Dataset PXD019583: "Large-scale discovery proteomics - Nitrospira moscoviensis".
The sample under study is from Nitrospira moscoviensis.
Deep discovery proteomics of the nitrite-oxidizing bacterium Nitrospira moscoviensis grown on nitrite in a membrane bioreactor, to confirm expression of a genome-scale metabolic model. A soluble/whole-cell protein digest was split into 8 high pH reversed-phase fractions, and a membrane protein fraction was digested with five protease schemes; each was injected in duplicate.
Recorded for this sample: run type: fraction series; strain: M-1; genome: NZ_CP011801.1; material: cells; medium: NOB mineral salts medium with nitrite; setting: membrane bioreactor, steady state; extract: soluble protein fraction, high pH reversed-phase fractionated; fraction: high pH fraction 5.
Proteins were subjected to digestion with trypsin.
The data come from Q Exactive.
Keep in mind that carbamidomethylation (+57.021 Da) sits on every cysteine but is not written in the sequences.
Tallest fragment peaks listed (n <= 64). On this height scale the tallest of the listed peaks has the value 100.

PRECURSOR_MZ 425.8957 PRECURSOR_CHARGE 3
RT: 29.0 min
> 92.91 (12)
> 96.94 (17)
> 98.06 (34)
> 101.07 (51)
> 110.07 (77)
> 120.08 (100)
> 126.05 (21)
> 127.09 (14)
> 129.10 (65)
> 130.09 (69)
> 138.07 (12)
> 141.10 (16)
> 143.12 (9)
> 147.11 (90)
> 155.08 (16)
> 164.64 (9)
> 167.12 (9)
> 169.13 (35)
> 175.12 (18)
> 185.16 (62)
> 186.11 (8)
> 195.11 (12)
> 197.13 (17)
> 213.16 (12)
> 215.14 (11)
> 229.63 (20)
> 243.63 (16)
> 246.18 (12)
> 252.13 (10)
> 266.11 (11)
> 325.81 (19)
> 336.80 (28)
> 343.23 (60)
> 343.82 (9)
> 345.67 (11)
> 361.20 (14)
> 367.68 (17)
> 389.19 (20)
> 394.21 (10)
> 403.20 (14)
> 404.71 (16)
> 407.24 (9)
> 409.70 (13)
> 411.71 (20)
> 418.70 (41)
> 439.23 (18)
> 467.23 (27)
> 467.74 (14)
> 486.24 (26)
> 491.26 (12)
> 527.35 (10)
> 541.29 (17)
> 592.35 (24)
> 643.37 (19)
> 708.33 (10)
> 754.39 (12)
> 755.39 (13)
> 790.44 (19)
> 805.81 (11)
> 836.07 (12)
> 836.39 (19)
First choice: PPPGHFTAQPVK
ID confidence: confident, 99%
Molecular formula: C60H90N16O15
Precursor error: -9.3 ppm
Share of listed intensity explained: 58%
Cleavages seen: 8 of 11
Protein match: Sulfurtransferase (NITMOv2_3597, A0A0K2GGM9)
Protein's organism: Nitrospira moscoviensis
Precursor neutral mass: 1274.665 Da
Order not shown by the fragments: P3-H5
Fragment ions: 120.08 = Imm-F; 147.11 = y(1); 110.07 = Imm-H; 130.09 = y(1)-17; 129.10 = y(1)-18; 343.23 = y(3); 101.07 = Imm-Q; 169.13 = int PV-28; 467.23 = b(9)(2+); 486.24 = b(5); 389.19 = int PPGH; 643.37 = y(6); 790.44 = y(7); 197.13 = int PV; 541.29 = y(10)(2+); 367.68 = b(7)(2+); 155.08 = int PG; 243.63 = b(5)(2+); 361.20 = y(10)(3+); 403.20 = b(8)(2+); 127.09 = int PG-28; 246.18 = y(2); 195.11 = b(2); 252.13 = int PPG; 167.12 = a(2)